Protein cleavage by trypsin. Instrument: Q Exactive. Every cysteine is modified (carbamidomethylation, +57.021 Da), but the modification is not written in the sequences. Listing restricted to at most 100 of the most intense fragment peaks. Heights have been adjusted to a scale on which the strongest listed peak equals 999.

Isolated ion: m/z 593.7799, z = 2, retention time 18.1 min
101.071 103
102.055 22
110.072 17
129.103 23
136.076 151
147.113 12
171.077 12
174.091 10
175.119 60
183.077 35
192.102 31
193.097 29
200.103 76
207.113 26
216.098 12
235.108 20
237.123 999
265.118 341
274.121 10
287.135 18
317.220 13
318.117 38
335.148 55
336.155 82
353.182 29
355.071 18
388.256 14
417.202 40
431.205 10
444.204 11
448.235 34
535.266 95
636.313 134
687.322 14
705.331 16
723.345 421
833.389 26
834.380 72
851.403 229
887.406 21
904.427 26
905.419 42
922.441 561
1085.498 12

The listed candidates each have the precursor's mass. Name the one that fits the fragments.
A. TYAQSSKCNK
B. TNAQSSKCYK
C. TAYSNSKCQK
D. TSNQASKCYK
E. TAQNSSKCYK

A; TYAQSSKCNK. Count the b and y ions that match: 8 for A, 4 for B, 4 for C, 2 for D and 2 for E.

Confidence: confident
Explained peaks:
m/z 101.071: imm(Q)
m/z 129.103: y_1-H2O
m/z 136.076: imm(Y)
m/z 147.113: y_1
m/z 200.103: int. AQ
m/z 207.113: int. YA-CO
m/z 216.098: int. QS
m/z 235.108: int. YA
m/z 237.123: a_2
m/z 265.118: b_2
m/z 287.135: int. AQS
m/z 336.155: b_3
m/z 417.202: y_7-H2O++
m/z 636.313: y_5
m/z 705.331: y_6-H2O
m/z 723.345: y_6
m/z 833.389: y_7-H2O
m/z 834.380: y_7-NH3
m/z 851.403: y_7
m/z 904.427: y_8-H2O
m/z 905.419: y_8-NH3
m/z 922.441: y_8
m/z 1085.498: y_9